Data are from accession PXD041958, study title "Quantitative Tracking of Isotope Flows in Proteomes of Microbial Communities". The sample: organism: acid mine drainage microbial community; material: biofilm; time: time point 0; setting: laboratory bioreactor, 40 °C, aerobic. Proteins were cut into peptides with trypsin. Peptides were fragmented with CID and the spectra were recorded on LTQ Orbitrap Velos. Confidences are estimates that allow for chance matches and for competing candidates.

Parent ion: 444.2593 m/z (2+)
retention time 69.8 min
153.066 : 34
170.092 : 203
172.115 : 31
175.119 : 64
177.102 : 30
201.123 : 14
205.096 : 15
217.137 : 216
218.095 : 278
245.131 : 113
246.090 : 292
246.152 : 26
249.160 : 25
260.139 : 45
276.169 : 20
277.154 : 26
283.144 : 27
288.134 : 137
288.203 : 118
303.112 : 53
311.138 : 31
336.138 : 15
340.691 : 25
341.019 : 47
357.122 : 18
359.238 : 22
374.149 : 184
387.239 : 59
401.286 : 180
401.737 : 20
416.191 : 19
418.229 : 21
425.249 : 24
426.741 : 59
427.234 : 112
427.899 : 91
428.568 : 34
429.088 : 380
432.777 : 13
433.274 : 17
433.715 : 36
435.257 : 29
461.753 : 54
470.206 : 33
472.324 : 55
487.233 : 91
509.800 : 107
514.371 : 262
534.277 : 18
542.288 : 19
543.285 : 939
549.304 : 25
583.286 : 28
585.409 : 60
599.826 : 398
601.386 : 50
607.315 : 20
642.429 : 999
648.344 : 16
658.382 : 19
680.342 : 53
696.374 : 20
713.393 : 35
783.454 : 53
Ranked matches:
  NMGALLLR: very strong, 99%
Modified residues: none; Precursor error: -2.0 ppm; Matched intensity: 42%; Measured neutral mass: 886.504 Da
Annotated peaks: 175.12: y1 | 218.10: a2 | 246.09: b2 | 288.20: y2 | 303.11: b3 | 357.12: b4-NH3 | 374.15: b4 | 387.24: y7++ | 401.29: y3 | 435.26: p-H2O++ | 470.21: b5-NH3 | 487.23: b5 | 514.37: y4 | 583.29: b6-NH3 | 585.41: y5 | 642.43: y6 | 696.37: b7-NH3